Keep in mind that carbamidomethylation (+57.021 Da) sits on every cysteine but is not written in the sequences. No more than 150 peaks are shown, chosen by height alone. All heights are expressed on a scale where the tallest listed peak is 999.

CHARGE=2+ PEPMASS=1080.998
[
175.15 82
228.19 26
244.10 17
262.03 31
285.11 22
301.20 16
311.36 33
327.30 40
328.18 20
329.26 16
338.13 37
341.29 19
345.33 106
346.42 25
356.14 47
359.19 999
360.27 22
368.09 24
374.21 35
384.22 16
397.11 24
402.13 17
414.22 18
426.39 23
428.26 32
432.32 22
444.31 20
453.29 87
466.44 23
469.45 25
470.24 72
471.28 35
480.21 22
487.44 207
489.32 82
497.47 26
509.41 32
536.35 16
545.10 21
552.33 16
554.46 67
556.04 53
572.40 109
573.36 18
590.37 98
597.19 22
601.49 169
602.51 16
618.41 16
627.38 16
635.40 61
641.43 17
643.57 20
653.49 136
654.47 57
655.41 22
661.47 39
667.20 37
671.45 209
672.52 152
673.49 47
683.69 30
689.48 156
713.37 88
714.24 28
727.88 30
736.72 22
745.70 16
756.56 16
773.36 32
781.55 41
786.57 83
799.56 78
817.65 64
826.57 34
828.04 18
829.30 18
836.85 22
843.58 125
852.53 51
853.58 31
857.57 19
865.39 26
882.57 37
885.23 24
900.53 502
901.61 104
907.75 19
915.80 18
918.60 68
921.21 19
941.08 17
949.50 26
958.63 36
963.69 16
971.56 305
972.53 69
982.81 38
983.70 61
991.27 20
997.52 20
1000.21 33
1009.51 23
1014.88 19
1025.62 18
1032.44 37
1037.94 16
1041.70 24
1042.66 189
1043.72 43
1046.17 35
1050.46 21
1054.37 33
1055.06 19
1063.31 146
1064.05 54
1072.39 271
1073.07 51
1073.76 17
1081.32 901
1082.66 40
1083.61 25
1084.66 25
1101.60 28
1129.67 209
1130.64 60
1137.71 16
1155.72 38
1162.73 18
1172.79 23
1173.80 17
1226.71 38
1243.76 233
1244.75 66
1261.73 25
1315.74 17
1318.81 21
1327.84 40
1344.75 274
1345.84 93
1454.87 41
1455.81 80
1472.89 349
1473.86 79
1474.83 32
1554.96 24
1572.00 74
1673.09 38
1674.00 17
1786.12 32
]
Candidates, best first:
1) GSTGADTVQTNSAAGGNANQPSR [very strong]
PTMs: none | Chemical formula: C83H137N31O37 | Calculated mass: 2159.9792 Da | Explained intensity: 59% | Bonds covered: 17 of 22 | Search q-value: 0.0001 | Protein: Lipoprotein (BK022_06025, A0A1S1P8N2) | Residues the ladder does not order: G1-T3, G4-D6, P21-S22
What each peak is:
* 175.15 = y1 +R
* 359.19 = y3 +PS
* 487.44 = y4 +Q
* 601.49 = y5 +N
* 672.52 = y6 +A
* 786.57 = y7 +N
* 843.58 = y8 +G
* 971.56 = y10 +AG
* 1042.66 = y11 +A
* 1129.67 = y12 +S
* 1243.76 = y13 +N
* 1344.75 = y14 +T
* 1472.89 = y15 +Q
* 1572.00 = y16 +V
* 1673.09 = y17 +T
* 958.63 = y20(2+) +GAD
* 489.32 = b6
* 590.37 = b7 +T
* 689.48 = b8 +V
* 817.65 = b9 +Q
* 918.60 = b10 +T
* 1261.73 = b14
* 1318.81 = b15 +G
* 469.45 = y4-18
* 826.57 = y8-17
* 882.57 = y9-18
* 1226.71 = y13-17
* 1327.84 = y14-17
* 1454.87 = y15-18
* 1455.81 = y15-17
* 1554.96 = y16-17
* 228.19 = b3-18
* 572.40 = b7-18
* 671.45 = b8-18
* 799.56 = b9-18
* 1101.60 = b12-18
* 661.47 = a8
* 900.53 = y9 or b10-18
* 1072.39 = prec-18(2+)
* 360.27 = y3+i
* 573.36 = b7-18+i
* 602.51 = y5+i
* 673.49 = y6+i
* 972.53 = y10+i
* 1043.72 = y11+i
* 1130.64 = y12+i
* 1345.84 = y14+i
* 1473.86 = y15+i
* 1674.00 = y17+i

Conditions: Species sampled: Methylorubrum extorquens PA1. Digested with trypsin. The mass spectrometer used was Orbitrap Fusion, with HCD as the fragmentation method. Fragment tolerance: 0.5 m/z.